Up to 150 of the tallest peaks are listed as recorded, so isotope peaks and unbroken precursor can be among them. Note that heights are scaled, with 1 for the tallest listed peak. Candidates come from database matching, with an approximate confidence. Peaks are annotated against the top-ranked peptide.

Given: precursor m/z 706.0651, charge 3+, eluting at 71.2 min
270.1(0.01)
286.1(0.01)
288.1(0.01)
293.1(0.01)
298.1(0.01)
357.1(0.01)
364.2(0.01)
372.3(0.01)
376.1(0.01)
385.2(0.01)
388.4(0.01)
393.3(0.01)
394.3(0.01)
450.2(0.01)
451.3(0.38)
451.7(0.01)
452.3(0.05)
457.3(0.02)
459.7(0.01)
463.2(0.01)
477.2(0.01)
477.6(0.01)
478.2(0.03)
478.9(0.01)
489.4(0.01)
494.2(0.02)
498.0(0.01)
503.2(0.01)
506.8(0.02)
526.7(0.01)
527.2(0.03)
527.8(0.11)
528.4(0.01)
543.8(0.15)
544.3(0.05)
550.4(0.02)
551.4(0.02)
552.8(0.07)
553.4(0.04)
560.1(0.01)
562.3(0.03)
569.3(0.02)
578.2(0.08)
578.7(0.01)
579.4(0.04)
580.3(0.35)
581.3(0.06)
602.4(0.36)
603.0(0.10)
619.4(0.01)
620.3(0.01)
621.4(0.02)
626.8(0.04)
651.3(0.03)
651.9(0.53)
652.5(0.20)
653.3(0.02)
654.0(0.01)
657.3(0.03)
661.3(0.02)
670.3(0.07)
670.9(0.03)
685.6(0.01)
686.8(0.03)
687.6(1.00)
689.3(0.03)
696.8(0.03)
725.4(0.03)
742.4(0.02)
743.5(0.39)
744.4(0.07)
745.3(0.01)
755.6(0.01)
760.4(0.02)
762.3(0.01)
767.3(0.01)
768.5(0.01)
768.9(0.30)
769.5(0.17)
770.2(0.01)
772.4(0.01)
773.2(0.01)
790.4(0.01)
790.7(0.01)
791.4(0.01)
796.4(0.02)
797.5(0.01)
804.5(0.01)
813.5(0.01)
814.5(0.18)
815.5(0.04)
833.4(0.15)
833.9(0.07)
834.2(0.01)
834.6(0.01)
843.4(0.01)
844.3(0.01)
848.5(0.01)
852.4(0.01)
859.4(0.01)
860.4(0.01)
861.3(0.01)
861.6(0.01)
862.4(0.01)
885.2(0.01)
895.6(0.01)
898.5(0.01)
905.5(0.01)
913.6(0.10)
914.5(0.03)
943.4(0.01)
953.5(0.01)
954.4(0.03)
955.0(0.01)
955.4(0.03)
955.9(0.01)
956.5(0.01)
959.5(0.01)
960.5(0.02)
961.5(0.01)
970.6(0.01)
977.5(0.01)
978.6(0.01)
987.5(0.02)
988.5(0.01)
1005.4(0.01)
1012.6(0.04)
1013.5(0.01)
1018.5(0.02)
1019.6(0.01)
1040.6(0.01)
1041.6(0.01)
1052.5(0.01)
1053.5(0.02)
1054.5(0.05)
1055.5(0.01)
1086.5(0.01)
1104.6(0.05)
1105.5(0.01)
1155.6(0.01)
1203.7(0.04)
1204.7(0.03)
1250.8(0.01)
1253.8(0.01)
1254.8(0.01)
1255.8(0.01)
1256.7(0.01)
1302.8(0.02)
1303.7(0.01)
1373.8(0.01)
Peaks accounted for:
  451.3 y(1)
  457.3 y(5)++
  506.8 y(6)++
  543.8 b(9)-H2O++
  552.8 b(9)++
  562.3 y(2)-H2O
  580.3 y(2)
  581.3 y(2) isotope
  602.4 b(10)++
  651.9 b(11)++
  687.6 b(12)++
  689.3 b(4)
  725.4 y(3)-H2O
  743.5 y(3)
  744.4 y(3) isotope
  768.9 b(13)++
  814.5 y(4)
  815.5 y(4) isotope
  833.4 b(14)++
  913.6 y(5)
  914.5 y(5) isotope
  1012.6 y(6)
  1013.5 y(6) isotope
  1104.6 b(9)
  1105.5 b(9) isotope
  1203.7 b(10)
  1204.7 b(10) isotope
  1302.8 b(11)
  1303.7 b(11) isotope
Candidate: [TMTpro]-AIAEN[Deamidated]GGSVVVAYEK[TMTpro]
Posterior probability: 75%
Close rivals: another sequence or form [25%]
Observed mass: 2115.173 Da

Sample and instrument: The sample analysed here came from Streptomyces formicae. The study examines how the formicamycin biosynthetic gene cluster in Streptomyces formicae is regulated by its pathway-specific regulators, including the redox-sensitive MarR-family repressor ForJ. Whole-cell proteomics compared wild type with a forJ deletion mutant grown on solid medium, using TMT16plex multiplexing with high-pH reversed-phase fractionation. The sample: material: whole-cell biomass; medium: SFM agar; time: 5 days growth. Cleaved with trypsin. Instrument: Orbitrap Eclipse (fragmentation by CID). Fragments were measured at unit resolution, so match them within 0.5 m/z.